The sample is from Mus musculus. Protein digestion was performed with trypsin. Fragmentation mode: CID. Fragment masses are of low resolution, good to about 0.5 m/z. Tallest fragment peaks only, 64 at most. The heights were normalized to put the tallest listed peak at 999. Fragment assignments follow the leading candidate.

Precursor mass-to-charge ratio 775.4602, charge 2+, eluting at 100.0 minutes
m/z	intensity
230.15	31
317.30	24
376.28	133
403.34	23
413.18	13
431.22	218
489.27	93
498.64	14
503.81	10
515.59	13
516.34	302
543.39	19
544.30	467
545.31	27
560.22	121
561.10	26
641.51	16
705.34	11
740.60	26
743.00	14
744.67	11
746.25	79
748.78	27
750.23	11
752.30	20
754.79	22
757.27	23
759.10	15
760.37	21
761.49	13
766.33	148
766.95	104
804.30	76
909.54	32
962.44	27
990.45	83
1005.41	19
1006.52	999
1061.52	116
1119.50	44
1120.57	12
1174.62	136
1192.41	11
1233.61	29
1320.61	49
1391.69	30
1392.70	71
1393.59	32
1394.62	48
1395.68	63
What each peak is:
ion	m/z
y1 +K(tmt)	376.28
y2 +I	489.27
y5 +YWA	909.54
y6 +P	1006.52
y7 +I	1119.50
y8 +N	1233.61
b1 +(tmt)-S	317.30
b2 +N	431.22
b3 +I	544.30
b5 +PY	804.30
b6 +W	990.45
b7 +A	1061.52
b8 +I	1174.62
b2-H2O	413.18
a3	516.34
a6	962.44
y3 or y7(2+)	560.22
precursor-H2O(2+)	766.33
b3+i	545.31
y7+i	1120.57
Proposed sequence: (tmt)-SNIPYWAIK(tmt) 99%
Mods: a TMT 6/10/11-plex tag on the N-terminus and a TMT 6/10/11-plex tag on K9; Molecular formula: C69[13C]8H118N14[15N]2O17; Calculated monoisotopic mass: 1548.9070 Da; Precursor mass error: -0.7 ppm; Bonds covered: 8 of 8; Organism: Mus musculus; Residues whose order the peaks leave open: none